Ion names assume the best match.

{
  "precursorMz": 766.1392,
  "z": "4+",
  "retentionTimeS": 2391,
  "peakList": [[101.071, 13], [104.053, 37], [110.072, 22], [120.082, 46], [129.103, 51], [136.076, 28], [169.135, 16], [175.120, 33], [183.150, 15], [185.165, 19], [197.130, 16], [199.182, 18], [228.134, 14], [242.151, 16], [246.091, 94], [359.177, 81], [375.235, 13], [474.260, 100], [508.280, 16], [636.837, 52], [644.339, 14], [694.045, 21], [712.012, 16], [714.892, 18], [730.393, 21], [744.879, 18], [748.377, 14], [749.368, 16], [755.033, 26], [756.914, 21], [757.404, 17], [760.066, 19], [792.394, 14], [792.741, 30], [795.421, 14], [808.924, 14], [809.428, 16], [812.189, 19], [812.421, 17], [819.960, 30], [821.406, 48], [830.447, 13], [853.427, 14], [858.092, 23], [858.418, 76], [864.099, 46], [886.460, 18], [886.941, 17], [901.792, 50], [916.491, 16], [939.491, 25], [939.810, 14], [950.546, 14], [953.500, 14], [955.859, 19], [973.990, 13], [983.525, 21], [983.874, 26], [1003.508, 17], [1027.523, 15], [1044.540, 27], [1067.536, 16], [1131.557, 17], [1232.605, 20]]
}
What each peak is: y1 +R (175.120); y3 +TV (375.235); y6 +PGD (644.339); y8^2 +FR (474.260); y11^2 +IPD (636.837); y13^2 +TD (744.879); y14^2 +K (808.924); y20^3 (792.394); y21^3 +S (821.406); y22^3 +Q (864.099); y23^3 +I (901.792); y24^3 +L (939.491); b2 +MN (246.091); b3 +L (359.177); b19^2 (1131.557); b22^3 +RPG (858.092); y9-H2O (1044.540); int NL (228.134); int IQ (242.151); imm(Q) (101.071); imm(M) (104.053); imm(F) (120.082); y14^2 M+1 (809.428)
Proposed peptides: {"MNLIQSLEQEQMKTDIPDFRPGDTVR": "99%"}
Formula: C130H213N37O44S2
Mass error: +8.8 ppm
Intensity explained: 49%
Backbone bonds with an ion: 14 of 25
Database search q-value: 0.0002
Source protein: Large ribosomal subunit protein bL19 (rplS, A0A1M6KV44)
Residues whose order the peaks leave open: M1-N2, L7-M12, T14-D15, I16-D18, P21-G22, T24-V25

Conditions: The sample was obtained from Desulfofundulus sp. TPOSR. Sample conditions: strain: TPOSR (DSM 110707); genome: GCF_011393055.1; material: cells; treatment: lactate (20 mM) as electron donor; time: mid-exponential phase. The protease used was trypsin. Fragmentation by HCD; spectra measured on Orbitrap Exploris 480.